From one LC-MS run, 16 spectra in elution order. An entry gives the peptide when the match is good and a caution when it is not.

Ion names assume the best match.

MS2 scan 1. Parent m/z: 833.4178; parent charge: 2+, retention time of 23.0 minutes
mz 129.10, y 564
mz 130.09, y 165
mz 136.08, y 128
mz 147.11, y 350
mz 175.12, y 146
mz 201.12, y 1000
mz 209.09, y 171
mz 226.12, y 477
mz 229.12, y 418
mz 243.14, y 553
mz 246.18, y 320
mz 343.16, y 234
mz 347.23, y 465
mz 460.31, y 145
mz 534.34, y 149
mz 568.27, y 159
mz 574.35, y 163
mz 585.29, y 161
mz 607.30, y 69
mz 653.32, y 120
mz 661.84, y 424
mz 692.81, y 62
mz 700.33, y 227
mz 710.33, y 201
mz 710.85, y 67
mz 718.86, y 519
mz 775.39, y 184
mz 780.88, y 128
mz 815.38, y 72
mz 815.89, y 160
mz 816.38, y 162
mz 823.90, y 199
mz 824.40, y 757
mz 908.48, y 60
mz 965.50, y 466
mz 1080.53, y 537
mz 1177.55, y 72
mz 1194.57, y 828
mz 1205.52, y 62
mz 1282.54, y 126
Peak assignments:
147.11	y1
246.18	y2
347.23	y3
460.31	y4
574.35	y5
908.48	y8
965.50	y9
1080.53	y10
1194.57	y11
661.84	y12²⁺
718.86	y13²⁺
775.39	y14²⁺
229.12	b2
343.16	b3
585.29	b5
700.33	b6
1205.52	b11
710.33	b13²⁺
129.10	y1-H2O
130.09	y1-NH3
1177.55	y11-NH3
653.32	y12-NH3²⁺
568.27	b5-NH3
201.12	a2
823.90	precursor-H2O²⁺
824.40	precursor-NH3²⁺
243.14	internal NK
136.08	imm Y
Rank 1: DINKNDGGNYNLTVK with an M+1 precursor (confidence 99%)
Mods: none | Chemical formula: C70H113N21O26 | Source protein: non-specific serine/threonine protein kinase (PSYICH_LOCUS4557, A0A9P0CR31) | Measured neutral mass: 1664.821 Da (M+1 peak)

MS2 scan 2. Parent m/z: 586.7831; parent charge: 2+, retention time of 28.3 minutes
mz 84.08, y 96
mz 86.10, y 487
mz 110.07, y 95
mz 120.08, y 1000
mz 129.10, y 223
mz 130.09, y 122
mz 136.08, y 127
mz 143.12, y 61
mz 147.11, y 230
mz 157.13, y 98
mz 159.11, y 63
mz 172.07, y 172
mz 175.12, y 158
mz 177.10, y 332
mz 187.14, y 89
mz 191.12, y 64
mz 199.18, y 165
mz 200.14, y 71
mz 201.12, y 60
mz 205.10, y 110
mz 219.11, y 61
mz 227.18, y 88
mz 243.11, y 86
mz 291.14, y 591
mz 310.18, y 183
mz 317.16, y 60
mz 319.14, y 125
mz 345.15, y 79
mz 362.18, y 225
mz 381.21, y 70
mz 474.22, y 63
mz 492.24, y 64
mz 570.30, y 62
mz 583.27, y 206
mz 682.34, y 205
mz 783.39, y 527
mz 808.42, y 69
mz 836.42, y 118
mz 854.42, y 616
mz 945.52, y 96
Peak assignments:
147.11	y1
310.18	y2
381.21	y3
583.27	y5
682.34	y6
783.39	y7
854.42	y8
172.07	b3
319.14	b4
129.10	y1-H2O
130.09	y1-NH3
836.42	y8-H2O
492.24	y9-H2O²⁺
291.14	a4
177.10	internal GF-CO
191.12	internal FA-CO
201.12	internal TV
205.10	internal GF
219.11	internal FA
84.08	imm K-NH3
120.08	imm F
136.08	imm Y
Rank 1: GGGFATVSS[+27.9949]AYK (confidence 45%); or GGGFATVS[+27.9949]SAYK (confidence 45%)
The fragments leave the site open.
Source protein: Myosin heavy chain, muscle (PSYICH_LOCUS1747, A0A9P0CBR1) | Measured neutral mass: 1171.552 Da

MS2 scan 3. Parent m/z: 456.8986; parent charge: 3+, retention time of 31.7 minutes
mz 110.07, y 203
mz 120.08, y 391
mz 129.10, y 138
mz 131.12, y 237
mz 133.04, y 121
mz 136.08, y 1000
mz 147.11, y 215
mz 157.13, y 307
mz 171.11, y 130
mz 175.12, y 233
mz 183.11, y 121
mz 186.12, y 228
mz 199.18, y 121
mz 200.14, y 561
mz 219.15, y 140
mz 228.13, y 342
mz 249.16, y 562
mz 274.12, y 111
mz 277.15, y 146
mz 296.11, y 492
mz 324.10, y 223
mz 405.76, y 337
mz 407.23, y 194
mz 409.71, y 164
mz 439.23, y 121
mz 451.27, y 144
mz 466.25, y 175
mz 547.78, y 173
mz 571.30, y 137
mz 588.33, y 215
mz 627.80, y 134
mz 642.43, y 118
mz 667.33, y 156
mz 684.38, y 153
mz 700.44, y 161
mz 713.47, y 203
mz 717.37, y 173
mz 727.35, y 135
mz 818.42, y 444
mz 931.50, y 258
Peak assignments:
175.12	y1
451.27	y3
588.33	y4
717.37	y5
818.42	y6
409.71	y6²⁺
931.50	y7
466.25	y7²⁺
547.78	y8²⁺
627.80	y9²⁺
274.12	b2
571.30	y4-NH3
110.07	imm H
133.04	imm C(cam)
136.08	imm Y
Rank 1: IC[+57.0215]YLTEHYLR with an M+1 precursor (confidence 99%)
Mods: carbamidomethylation on C2 | Chemical formula: C62H94N16O17S | Source protein: Sulfide:quinone oxidoreductase, mitochondrial (PSYICH_LOCUS2567, A0A9P0CJX7) | Measured neutral mass: 1367.674 Da (M+1 peak)

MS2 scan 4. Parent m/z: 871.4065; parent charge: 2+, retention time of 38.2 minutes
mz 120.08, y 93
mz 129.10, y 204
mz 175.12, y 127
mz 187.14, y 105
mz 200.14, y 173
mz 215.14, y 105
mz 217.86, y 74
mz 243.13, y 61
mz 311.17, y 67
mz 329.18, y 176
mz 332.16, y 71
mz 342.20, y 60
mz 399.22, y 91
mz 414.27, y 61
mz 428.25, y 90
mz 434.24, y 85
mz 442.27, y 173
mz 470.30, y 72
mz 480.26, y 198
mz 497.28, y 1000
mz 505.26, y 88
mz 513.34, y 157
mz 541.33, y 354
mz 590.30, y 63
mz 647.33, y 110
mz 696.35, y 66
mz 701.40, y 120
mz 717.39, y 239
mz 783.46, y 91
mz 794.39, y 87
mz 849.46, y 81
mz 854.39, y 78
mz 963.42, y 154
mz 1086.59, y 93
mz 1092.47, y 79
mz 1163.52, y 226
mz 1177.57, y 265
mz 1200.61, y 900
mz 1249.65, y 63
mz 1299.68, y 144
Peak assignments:
175.12	y1
963.42	y9
1092.47	y10
1163.52	y11
332.16	b3
120.08	imm F
Rank 1: LAM[+15.9949]FVAEGGADC[+57.0215]LQSR with an M+1 precursor (confidence 85%)
Mods: oxidation on M3 and carbamidomethylation on C12 | Chemical formula: C72H117N21O25S2 | Source protein: Uncharacterized protein (PSYICH_LOCUS5165, A0A9P0CR19) | Measured neutral mass: 1740.798 Da (M+1 peak)

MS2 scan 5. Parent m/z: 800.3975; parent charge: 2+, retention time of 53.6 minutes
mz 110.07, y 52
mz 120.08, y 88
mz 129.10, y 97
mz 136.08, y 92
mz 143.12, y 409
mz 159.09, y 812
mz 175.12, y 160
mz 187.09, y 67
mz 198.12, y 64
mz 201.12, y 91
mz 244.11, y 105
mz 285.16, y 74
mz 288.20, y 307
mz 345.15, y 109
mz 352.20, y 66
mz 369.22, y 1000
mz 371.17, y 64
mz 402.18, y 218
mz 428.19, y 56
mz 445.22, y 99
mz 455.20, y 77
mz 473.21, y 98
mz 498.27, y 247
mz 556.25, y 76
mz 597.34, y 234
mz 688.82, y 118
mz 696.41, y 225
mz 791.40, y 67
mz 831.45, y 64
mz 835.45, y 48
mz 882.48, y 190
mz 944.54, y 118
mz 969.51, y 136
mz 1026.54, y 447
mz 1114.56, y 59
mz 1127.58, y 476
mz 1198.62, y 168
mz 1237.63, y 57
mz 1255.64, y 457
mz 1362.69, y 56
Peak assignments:
175.12	y1
369.22	y3
498.27	y4
597.34	y5
696.41	y6
882.48	y7
969.51	y8
1026.54	y9
1127.58	y10
1198.62	y11
1255.64	y12
345.15	b3
402.18	b4
473.21	b5
352.20	y3-NH3
1237.63	y12-H2O
455.20	b5-H2O
556.25	b6-H2O
445.22	a5
791.40	precursor-H2O²⁺
159.09	imm W
Rank 1: TGWGATGSWVVEPPR (confidence 99%)
Mods: none | Chemical formula: C73H106N20O21 | Source protein: Farnesoic acid O-methyl transferase domain-containing protein (PSYICH_LOCUS7491, A0A9P0CVC4) | Measured neutral mass: 1598.780 Da

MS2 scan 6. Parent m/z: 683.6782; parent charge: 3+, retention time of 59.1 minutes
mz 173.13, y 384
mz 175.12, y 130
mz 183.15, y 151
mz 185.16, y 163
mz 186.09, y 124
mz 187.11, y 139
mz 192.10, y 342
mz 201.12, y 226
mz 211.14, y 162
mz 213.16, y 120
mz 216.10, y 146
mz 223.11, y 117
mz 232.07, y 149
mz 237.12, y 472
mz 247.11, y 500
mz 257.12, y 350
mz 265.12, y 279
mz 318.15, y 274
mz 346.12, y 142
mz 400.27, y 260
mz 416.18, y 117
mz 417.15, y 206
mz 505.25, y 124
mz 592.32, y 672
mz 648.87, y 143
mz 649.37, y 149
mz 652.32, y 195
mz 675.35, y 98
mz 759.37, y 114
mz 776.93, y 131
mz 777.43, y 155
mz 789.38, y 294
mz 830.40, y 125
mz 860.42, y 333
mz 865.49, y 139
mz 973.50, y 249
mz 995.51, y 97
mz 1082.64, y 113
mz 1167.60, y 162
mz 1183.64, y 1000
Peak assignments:
175.12	y1
505.25	y4
652.32	y5
789.38	y6
860.42	y7
973.50	y8
1183.64	y10
592.32	y10²⁺
648.87	y11²⁺
776.93	y14²⁺
265.12	b2
247.11	b2-H2O
318.15	b3-H2O
237.12	a2
183.15	internal LP-CO
186.09	internal GQ
211.14	internal LP
232.07	internal AC[+57.0215]
257.12	internal GQA
346.12	internal C[+57.0215]GQ
417.15	internal AC[+57.0215]GQ
649.37	y11²⁺+i
777.43	y14²⁺+i
Rank 1: YTAC[+57.0215]GQALPIIAHFC[+57.0215]LGR with an M+1 precursor (confidence 99%)
Mods: carbamidomethylation on C4 and carbamidomethylation on C15 | Chemical formula: C91H142N26O24S2 | Source protein: Major facilitator superfamily associated domain-containing protein (PSYICH_LOCUS7215, A0A9P0GDL6) | Measured neutral mass: 2048.013 Da (M+1 peak)

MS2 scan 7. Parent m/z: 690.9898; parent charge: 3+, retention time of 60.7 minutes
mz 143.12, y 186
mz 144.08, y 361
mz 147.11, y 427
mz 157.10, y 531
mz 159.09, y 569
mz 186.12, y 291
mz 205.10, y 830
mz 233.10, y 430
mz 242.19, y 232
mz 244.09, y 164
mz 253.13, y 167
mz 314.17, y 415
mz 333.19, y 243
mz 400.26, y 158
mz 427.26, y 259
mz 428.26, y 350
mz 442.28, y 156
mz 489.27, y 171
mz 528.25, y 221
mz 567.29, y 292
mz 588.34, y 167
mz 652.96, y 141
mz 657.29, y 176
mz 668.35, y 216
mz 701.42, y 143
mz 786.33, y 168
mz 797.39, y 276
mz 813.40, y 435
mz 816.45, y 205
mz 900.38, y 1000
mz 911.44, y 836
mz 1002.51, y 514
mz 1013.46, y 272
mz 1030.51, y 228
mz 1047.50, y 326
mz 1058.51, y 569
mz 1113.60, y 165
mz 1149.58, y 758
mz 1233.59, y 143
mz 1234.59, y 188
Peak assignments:
147.11	y1
528.25	y4
657.29	y5
786.33	y6
900.38	y7
1013.46	y8
157.10	b2
668.35	b6
797.39	b7
911.44	b8
1058.51	b9
1030.51	a9
Rank 1: GVFH[+57.0215]GIENFINEESYMK (confidence 45%); or [+57.0215]-GVFHGIENFINEESYMK (confidence 5%)
The fragments leave the site open.
Measured neutral mass: 2069.948 Da

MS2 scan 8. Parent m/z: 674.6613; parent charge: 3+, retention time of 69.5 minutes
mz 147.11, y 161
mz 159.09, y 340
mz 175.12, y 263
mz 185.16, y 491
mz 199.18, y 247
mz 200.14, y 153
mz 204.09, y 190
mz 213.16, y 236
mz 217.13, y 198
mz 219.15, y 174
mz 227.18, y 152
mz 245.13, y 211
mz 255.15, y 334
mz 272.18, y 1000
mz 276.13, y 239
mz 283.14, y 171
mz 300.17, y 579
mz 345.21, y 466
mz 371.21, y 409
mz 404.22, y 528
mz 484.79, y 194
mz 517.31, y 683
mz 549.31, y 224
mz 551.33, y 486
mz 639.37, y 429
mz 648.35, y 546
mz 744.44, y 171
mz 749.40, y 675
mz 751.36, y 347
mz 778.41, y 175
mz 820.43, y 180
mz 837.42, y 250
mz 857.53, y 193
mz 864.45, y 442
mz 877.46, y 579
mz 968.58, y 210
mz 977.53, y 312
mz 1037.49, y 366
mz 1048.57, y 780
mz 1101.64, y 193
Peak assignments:
175.12	y1
404.22	y3
517.31	y4
648.35	y5
749.40	y6
820.43	y7
877.46	y8
1037.49	y9
213.16	b2
837.42	b7
185.16	a2
Rank 1: VLGEFQYFC[+57.0215]GATMLTQR with an M+1 precursor (confidence 99%)
Mods: carbamidomethylation on C9 | Chemical formula: C90H137N23O26S2 | Source protein: Uncharacterized protein (PSYICH_LOCUS938, A0A9P0CA98) | Measured neutral mass: 2020.962 Da (M+1 peak)

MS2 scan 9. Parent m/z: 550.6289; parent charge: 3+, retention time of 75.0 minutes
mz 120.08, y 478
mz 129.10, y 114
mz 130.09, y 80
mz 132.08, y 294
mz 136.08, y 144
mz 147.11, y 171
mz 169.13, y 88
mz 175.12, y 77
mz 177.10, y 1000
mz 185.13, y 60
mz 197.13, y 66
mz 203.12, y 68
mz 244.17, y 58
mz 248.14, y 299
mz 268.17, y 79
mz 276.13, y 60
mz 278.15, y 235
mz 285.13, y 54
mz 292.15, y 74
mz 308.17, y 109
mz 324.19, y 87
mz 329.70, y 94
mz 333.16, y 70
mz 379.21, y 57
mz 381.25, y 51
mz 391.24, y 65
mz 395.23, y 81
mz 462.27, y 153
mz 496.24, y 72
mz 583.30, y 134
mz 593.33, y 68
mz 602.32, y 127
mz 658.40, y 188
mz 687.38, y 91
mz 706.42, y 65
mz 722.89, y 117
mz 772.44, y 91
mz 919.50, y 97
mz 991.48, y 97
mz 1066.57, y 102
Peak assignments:
147.11	y1
278.15	y2
391.24	y3
129.10	y1-H2O
130.09	y1-NH3
120.08	b2-H2O²⁺
Rank 1: QKSVEAKDLMQIMK with an M+1 precursor (confidence 25%)
Measured neutral mass: 1648.865 Da (M+1 peak)

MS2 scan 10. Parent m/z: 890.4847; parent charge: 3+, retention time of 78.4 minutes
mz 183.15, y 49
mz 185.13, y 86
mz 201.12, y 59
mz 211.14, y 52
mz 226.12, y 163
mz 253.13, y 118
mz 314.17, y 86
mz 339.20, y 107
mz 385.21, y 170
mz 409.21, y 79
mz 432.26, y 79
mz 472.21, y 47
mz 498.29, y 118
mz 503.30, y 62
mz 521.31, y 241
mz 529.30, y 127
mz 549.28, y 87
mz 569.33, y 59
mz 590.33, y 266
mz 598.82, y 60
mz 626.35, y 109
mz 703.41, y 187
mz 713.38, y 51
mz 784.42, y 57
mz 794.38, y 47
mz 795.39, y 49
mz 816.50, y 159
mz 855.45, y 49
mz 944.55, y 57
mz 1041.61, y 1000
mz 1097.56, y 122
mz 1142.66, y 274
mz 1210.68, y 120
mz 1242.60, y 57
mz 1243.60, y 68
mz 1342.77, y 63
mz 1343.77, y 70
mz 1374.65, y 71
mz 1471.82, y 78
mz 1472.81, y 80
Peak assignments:
432.26	y4
503.30	y5
590.33	y6
703.41	y7
816.50	y8
944.55	y9
1041.61	y10
521.31	y10²⁺
1142.66	y11
1342.77	y13
1471.82	y14
185.13	b2
314.17	b3
385.21	b4
498.29	b5
626.35	b6
713.38	b7
784.42	b8
855.45	b9
1097.56	b11
201.12	internal SL
226.12	internal PQ
339.20	internal PQL
1343.77	y13+i
1472.81	y14+i
Rank 1: LAEALQSAANQVESLTPQLISAGSIR with an M+2 precursor (confidence 99%)
Mods: none | Chemical formula: C114H195N33O40 | Source protein: Vinculin (PSYICH_LOCUS3225, A0A9P0G8R2) | Measured neutral mass: 2668.432 Da (M+2 peak)

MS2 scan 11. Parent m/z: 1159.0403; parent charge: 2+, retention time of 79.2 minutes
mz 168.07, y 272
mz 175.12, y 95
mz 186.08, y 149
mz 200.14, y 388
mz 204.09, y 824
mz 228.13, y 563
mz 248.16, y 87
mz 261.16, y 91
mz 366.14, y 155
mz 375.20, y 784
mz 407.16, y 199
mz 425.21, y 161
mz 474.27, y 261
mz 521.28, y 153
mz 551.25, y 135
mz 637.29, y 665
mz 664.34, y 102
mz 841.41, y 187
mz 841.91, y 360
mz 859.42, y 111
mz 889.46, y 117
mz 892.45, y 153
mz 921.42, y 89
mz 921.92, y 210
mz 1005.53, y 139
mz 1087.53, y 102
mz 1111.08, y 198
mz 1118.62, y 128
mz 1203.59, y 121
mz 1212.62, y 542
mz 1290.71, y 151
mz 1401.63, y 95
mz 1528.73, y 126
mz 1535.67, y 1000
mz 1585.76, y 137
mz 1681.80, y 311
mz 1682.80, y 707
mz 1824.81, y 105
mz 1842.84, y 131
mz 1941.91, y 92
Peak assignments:
248.16	y2
859.42	y7
1087.53	y9
1681.80	y15
841.41	y15²⁺
921.42	y16²⁺
228.13	b2
375.20	b3
474.27	b4
1824.81	y16-NH3
200.14	a2
841.91	y15²⁺+i
921.92	y16²⁺+i
1682.80	y15+i
Rank 1: NIFVC[+57.0215]PGPDLDLDYDFSVTK with an M+2 precursor (confidence 85%)
Mods: carbamidomethylation on C5 | Chemical formula: C105H155N23O34S | Source protein: Rab proteins geranylgeranyltransferase component A (PSYICH_LOCUS6870, A0A9P0CMR4) | Measured neutral mass: 2316.066 Da (M+2 peak)

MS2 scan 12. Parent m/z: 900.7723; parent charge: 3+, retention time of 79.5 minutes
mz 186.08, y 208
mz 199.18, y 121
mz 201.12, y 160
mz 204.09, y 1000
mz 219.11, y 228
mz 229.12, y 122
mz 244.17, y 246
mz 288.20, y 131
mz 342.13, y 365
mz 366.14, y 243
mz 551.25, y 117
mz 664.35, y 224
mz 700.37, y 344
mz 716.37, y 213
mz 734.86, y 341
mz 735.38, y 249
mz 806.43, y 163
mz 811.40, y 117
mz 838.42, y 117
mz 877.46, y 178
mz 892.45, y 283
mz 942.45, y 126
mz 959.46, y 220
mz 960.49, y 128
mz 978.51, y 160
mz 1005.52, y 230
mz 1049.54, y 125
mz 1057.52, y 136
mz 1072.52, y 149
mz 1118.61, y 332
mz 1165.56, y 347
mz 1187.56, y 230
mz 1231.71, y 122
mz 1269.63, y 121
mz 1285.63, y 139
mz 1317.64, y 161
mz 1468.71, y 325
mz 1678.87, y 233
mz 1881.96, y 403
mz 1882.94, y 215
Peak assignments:
244.17	y2
700.37	y6
959.46	y8
1057.52	b9
1285.63	b11
811.40	y7-NH3
942.45	y8-NH3
Rank 1: IM[+15.9949]DQHFGLVLDPEDLMQPIDMPK with an M+2 precursor (confidence 55%)
Measured neutral mass: 2699.295 Da (M+2 peak)

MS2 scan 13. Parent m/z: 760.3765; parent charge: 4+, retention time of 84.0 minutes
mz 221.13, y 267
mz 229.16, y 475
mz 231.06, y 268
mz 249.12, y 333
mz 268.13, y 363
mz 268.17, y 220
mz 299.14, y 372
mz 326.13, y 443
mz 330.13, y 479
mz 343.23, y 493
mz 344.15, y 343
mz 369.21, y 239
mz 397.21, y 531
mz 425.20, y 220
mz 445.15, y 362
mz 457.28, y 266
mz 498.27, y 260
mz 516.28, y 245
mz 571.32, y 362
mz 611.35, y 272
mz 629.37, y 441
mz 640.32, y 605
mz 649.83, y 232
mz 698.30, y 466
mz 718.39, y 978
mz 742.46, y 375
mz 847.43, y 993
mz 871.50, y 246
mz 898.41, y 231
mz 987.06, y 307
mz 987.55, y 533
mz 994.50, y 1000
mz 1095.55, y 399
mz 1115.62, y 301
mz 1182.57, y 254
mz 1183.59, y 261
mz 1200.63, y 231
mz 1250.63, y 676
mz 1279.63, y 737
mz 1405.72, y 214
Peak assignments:
343.23	y3
457.28	y4
571.32	y5
718.39	y6
847.43	y7
994.50	y8
1095.55	y9
1182.57	y10
1279.63	y11
640.32	y11²⁺
268.17	b3
369.21	b4
516.28	b5
629.37	b6
742.46	b7
871.50	b8
1200.63	b11
229.16	y2-NH3
498.27	b5-H2O
611.35	b6-H2O
1183.59	b11-NH3
221.13	internal TF-CO
231.06	internal DD
249.12	internal TF
330.13	internal DDV
344.15	internal IDD
445.15	internal DDVD
Rank 1: GPITFLLESNQIDDVDPSTFEFNNPVK with an M+2 precursor (confidence 98%)
Mods: none | Chemical formula: C137H206N32O46 | Source protein: Uncharacterized protein (PSYICH_LOCUS6562, A0A9P0GDM4) | Measured neutral mass: 3037.477 Da (M+2 peak)

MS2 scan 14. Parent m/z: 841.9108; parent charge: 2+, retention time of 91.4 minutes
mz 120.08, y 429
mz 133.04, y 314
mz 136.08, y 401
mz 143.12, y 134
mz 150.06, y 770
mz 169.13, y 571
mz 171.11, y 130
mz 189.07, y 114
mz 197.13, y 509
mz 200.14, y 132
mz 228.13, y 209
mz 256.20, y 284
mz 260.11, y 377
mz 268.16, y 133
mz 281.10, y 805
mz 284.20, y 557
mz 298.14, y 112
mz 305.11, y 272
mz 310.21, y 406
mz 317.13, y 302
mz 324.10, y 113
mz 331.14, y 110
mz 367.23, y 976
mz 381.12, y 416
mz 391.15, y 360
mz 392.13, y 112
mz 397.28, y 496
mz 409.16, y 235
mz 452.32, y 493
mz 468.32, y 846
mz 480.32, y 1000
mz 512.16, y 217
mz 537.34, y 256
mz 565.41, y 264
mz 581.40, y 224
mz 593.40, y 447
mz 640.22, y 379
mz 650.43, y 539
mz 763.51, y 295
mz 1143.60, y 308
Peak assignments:
150.06	y1
281.10	y2
409.16	y3
171.11	b2
284.20	b3
480.32	b5
593.40	b6
650.43	b7
763.51	b8
391.15	y3-H2O
392.13	y3-NH3
143.12	a2
256.20	a3
452.32	a5
565.41	a6
268.16	internal GLP
310.21	internal LPV
317.13	internal GMQ
331.14	internal GIC[+57.0215]
367.23	internal GLPV
381.12	internal C[+57.0215]YG
512.16	internal C[+57.0215]YGM
133.04	imm C(cam)
136.08	imm Y
Rank 1: IGLPVLGIC[+57.0215]YGMQMM (confidence 99%)
Mods: carbamidomethylation on C9 | Chemical formula: C74H123N17O19S4 | Source protein: GMP synthase (glutamine-hydrolyzing) (PSYICH_LOCUS12116, A0A9P0D1R1) | Measured neutral mass: 1681.807 Da

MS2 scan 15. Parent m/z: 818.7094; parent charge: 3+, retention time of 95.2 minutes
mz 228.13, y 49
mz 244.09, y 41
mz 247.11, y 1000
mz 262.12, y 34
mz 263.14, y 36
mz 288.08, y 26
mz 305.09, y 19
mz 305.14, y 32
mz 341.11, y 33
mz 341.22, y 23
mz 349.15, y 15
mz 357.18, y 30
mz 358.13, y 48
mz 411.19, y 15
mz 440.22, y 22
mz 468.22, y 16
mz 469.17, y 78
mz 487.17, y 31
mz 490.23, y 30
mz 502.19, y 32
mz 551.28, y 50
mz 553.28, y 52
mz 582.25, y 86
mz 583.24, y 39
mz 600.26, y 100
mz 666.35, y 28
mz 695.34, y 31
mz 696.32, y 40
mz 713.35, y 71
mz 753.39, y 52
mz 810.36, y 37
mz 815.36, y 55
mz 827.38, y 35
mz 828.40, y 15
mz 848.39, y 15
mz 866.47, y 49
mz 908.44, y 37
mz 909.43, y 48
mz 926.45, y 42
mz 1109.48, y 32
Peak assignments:
247.11	y2
244.09	b2
487.17	b4
600.26	b5
713.35	b6
827.38	b7
926.45	b8
502.19	y5-H2O
341.11	b3-H2O
469.17	b4-H2O
582.25	b5-H2O
583.24	b5-NH3
695.34	b6-H2O
696.32	b6-NH3
810.36	b7-NH3
908.44	b8-H2O
909.43	b8-NH3
228.13	internal LN
262.12	internal FN
288.08	internal DGD
341.22	internal LLN
349.15	internal SFN
357.18	internal DQL
358.13	internal NDQ
Rank 1: ENDQLLNVDGDFSFNLLDGTPM (confidence 90%)
Mods: none | Chemical formula: C106H160N26O39S | Source protein: Uncharacterized protein (PSYICH_LOCUS6101, A0A9P0CME9) | Measured neutral mass: 2453.106 Da

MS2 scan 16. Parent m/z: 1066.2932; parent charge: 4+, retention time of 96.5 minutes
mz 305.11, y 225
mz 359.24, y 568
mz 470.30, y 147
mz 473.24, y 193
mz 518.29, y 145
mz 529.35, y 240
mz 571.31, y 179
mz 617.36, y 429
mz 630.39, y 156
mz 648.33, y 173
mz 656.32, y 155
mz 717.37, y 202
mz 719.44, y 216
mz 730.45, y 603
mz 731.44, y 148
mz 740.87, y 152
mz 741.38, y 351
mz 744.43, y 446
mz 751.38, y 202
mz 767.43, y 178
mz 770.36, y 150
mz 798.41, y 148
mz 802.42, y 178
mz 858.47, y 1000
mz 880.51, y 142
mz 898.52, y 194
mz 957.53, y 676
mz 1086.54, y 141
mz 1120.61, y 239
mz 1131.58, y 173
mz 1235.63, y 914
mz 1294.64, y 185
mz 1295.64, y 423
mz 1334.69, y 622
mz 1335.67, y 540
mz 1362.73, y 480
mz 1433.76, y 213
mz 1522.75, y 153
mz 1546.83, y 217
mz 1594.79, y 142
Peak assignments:
359.24	y3
529.35	y5
630.39	y6
744.43	y7
858.47	y8
957.53	y9
1120.61	y10
1235.63	y11
1334.69	y12
1433.76	y13
1546.83	y14
617.36	b6
730.45	b7
1131.58	b11
1522.75	b14
473.24	internal VEML
Rank 1: IVGSFLIGTQDLYDFVDNNPFVEMLVVDYVNNTGIIAR with an M+1 precursor (confidence 70%); or IVGSFLIGTQDLYDFVDNN[+0.9840]PFVEMLVVDYVNNTGIIAR (confidence 10%); or IVGSFLIGTQDLYDFVDN[+0.9840]NPFVEMLVVDYVNNTGIIAR (confidence 10%)
A deamidated peptide is hard to tell from a heavier isotope of the unmodified one.
Source protein: Acetyl-CoA hydrolase (PSYICH_LOCUS1176, A0A9P0CIF1) | Measured neutral mass: 4261.144 Da (M+1 peak)

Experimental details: The sample is from Psylliodes chrysocephalus. Digestion of the proteins employed trypsin. The instrument was Q Exactive, and the fragmentation method was HCD.